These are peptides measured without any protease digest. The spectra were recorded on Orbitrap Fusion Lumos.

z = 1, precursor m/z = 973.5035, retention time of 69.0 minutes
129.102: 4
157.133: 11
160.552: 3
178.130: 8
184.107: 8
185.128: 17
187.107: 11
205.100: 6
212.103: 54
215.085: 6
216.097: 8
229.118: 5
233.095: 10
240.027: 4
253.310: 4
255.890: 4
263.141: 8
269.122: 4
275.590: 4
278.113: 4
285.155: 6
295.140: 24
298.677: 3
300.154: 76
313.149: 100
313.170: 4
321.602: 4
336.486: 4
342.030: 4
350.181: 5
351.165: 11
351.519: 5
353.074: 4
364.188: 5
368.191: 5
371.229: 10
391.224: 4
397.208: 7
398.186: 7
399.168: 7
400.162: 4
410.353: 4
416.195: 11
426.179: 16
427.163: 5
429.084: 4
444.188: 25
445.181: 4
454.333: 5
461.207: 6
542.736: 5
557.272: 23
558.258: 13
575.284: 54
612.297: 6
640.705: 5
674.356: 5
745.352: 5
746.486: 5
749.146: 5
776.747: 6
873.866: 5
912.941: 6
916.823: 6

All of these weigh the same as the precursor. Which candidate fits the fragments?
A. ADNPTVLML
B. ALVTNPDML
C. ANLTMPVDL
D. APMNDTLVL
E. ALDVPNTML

E

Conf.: 99%
Assignments: y2 at 263.141 | y3 at 364.188 | y5 at 575.284 | y6 at 674.356 | b2 at 185.128 | b3 at 300.154 | y4-NH3 at 461.207 | y5-H2O at 557.272 | y5-NH3 at 558.258 | a2 at 157.133 | int. PNT-H2O at 295.140 | int. PNT at 313.149 | int. PNTM at 444.188